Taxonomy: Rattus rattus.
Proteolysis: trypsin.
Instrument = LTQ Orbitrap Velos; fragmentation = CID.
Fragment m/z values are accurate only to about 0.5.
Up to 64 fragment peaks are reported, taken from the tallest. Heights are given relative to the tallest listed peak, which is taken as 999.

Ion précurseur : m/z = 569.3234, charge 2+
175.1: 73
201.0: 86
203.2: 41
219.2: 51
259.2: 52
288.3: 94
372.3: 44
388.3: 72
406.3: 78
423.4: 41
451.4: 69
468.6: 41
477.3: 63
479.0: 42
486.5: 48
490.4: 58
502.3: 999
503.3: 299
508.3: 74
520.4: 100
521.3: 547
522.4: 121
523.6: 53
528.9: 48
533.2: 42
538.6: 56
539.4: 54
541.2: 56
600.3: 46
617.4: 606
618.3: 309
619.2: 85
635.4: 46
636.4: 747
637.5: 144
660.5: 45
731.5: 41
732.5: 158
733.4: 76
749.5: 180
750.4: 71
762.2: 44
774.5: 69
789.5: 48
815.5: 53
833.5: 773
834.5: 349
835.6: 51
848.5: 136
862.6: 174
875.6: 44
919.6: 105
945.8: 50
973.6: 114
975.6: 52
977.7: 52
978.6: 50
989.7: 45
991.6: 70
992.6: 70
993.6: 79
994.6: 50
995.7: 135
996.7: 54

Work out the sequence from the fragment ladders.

Precursor neutral mass is 1136.632 Da (m/z 569.3234, charge state 2+).

The y ions, taken from the C-terminus, build up from water plus a proton (19.018):
y1 175.1: +156.1 = R
y 502.3: +327.2 = a gap that this step does not resolve
y 617.4: +115.1 = D
y 732.5: +115.1 = D
MH+ minus the last y ion: 405.1 = T with the terminal +304.21

b ladder from the N-terminus, baseline proton = 1.007:
b1 406.3: +405.3 = T with the terminal +304.21
b2 521.3: +115.0 = D
b3 636.4: +115.1 = D
b4 749.5: +113.1 = L/I
b5 862.6: +113.1 = L/I
The whole peptide (MH+ - H2O) lies 257.0 above the last b ion, matching a gap that fits A + W, or C(+57.02) + P, or E + Q, or R + T (order open)

Joining the ladders at b 862.6 and y 175.1: 100.9 = T

The match is the peptide (+304.21)-TDDLITR. Its calculated mass is 1136.634 Da. Telling L from I takes more than these masses.

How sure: near certain, 99%
Annotated peaks: y1 (175.1) | y2-NH3 (259.2) | y3-NH3 (372.3) | b1 (406.3) | y4 (502.3) | b2 (521.3) | b2 M+1 (522.4) | y5-NH3 (600.3) | y5 (617.4) | y5 M+1 (618.3) | b3 (636.4) | b3 M+1 (637.5) | b4-H2O (731.5) | y6 (732.5) | y6 M+1 (733.4) | b4 (749.5) | b4 M+1 (750.4) | b5 (862.6)